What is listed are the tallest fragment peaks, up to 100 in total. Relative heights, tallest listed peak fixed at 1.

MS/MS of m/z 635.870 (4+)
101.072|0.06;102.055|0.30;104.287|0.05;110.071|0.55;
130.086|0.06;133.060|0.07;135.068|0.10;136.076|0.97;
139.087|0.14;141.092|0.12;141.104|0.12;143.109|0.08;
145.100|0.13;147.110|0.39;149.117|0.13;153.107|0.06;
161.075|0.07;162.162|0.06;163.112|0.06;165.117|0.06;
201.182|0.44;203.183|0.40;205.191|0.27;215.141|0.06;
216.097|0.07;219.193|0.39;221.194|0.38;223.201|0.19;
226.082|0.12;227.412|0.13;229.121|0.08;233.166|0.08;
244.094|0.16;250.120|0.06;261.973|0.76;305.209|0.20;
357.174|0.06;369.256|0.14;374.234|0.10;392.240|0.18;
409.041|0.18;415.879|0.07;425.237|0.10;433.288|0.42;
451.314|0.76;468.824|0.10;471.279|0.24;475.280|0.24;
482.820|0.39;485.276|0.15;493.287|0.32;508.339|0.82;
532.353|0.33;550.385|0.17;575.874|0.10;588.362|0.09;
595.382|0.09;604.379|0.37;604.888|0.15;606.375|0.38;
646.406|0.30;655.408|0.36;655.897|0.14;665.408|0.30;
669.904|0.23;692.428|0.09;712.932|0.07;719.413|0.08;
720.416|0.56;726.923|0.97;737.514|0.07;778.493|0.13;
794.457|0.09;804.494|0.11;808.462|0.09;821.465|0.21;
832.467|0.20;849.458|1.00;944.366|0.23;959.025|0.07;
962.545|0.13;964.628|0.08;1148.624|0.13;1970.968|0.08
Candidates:
#1 [+304.2054]-K[+304.2054]QVVSGMNYFLDVK[+304.2054] (confidence 0.99)
Elemental formula: C95[13C]21H190N27[15N]3O30S
Bonds covered: 13 of 13
Stretches of unproven order: none
Fragment matches: 451.31 y(1) | 550.39 y(2) | 665.41 y(3) | 778.49 y(4) | 737.51 b(1) | 369.26 b(1) 2+ | 433.29 b(2) 2+ | 964.63 b(3) | 482.82 b(3) 2+ | 532.35 b(4) 2+ | 575.87 b(5) 2+ | 604.38 b(6) 2+ | 669.90 b(7) 2+ | 726.92 b(8) 2+ | 808.46 b(9) 2+ | 595.38 b(6)-H2O 2+ | 101.07 imm. Q | 136.08 imm. Y | 305.21 tag ion

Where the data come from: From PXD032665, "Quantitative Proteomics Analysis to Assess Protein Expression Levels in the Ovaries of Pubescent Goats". The biological source of the sample is Capra hircus. Experimental condition: strain: Anhui white goat; material: ovary; itraq mix: prepubertal and pubertal ovaries. Proteins were cut into peptides with trypsin. MS/MS acquired on Q Exactive HF.